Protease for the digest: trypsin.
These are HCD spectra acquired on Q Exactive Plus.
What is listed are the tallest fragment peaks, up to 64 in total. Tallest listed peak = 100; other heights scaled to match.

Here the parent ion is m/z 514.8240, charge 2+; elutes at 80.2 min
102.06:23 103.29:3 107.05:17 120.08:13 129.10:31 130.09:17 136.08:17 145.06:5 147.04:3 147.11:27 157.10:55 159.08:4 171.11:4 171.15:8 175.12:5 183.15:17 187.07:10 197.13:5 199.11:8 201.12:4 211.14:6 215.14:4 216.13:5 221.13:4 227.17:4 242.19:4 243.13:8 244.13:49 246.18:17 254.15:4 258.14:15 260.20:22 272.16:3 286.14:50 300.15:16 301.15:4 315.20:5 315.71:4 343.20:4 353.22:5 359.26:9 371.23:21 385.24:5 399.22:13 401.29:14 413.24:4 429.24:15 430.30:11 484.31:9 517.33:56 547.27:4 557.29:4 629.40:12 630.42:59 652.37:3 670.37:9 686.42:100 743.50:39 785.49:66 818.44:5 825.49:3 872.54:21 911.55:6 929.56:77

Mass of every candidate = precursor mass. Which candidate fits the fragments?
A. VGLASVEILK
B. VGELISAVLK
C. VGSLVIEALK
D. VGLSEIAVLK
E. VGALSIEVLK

B
A count of matched b and y ions gives 5 for A, 14 for B, 6 for C, 8 for D and 7 for E.

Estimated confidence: highly likely
Peak assignments: y(9) = 929.56; y(6) = 630.42; y(5) = 517.33; b(2) = 157.10; b(3) = 286.14; y(7) = 743.50; a(2) = 129.10; y(1) = 147.11; imm. E = 102.06; y(2) = 260.20; y(8) = 872.54; a(4) = 371.23; y(1)-NH3 = 130.09; GEL internal = 300.15; a(3) = 258.14; b(4) = 399.22; y(4) = 430.30; GE internal = 187.07; y(3) = 359.26; b(7) = 670.37; EL internal = 243.13; y(9)-H2O = 911.55; LISA internal = 385.24; EL-CO internal = 215.14; ISA-H2O internal = 254.15; SA internal = 159.08; y(6)++ = 315.71; LI internal = 227.17; AV internal = 171.11; GELI internal = 413.24; y(2)-H2O = 242.19; IS internal = 201.12; ISA internal = 272.16; b(7)-H2O = 652.37